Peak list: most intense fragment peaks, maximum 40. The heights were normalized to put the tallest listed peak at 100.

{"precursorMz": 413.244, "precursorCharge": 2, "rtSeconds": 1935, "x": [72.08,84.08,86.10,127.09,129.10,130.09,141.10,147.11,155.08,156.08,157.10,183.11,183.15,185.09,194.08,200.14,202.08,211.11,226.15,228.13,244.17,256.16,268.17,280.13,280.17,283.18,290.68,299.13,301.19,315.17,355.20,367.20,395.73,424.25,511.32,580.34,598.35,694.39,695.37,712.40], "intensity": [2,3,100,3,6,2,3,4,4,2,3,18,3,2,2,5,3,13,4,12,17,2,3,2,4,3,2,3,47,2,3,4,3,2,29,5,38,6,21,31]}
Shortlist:
1. LNSPIGPK | confident
Modifications: none | Molecular formula: C37H64N10O11 | Theoretical neutral mass: 824.4756 Da | Matched intensity: 89% | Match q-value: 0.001 | Protein match: Mitochondrial pyruvate carrier 1 (MPC1, Q949R9) | Taxon: Arabidopsis thaliana | Measured neutral mass: 824.473 Da | Termini: one end was not made by the enzyme | Order not shown by the fragments: P4-I5
Assignments:
mz,ion
84.08,imm K-NH3
86.10,imm L/I
127.09,internal GP-CO
129.10,y1-H2O
130.09,y1-NH3
147.11,y1
155.08,internal GP
157.10,internal SP-CO
185.09,internal SP
200.14,a2
202.08,internal NS
211.11,b2-NH3
226.15,y2-H2O
228.13,b2
244.17,y2
256.16,y5 2+
268.17,internal PIG
283.18,y3-H2O
290.68,y6-H2O 2+
299.13,internal NSP
301.19,y3
315.17,b3
355.20,internal SPIG
511.32,y5
580.34,y6-H2O
598.35,y6
694.39,y7-H2O
695.37,y7-NH3
712.40,y7

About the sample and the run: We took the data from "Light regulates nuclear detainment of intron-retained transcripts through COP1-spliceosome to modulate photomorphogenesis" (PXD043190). Organism(s): Arabidopsis thaliana. Sample conditions: genotype: DCS2 overexpression (YFP tag); treatment: immunoprecipitation bait DCS2 (YFP tag). The proteins underwent trypsin digestion. Data were collected with HCD fragmentation on Orbitrap Fusion.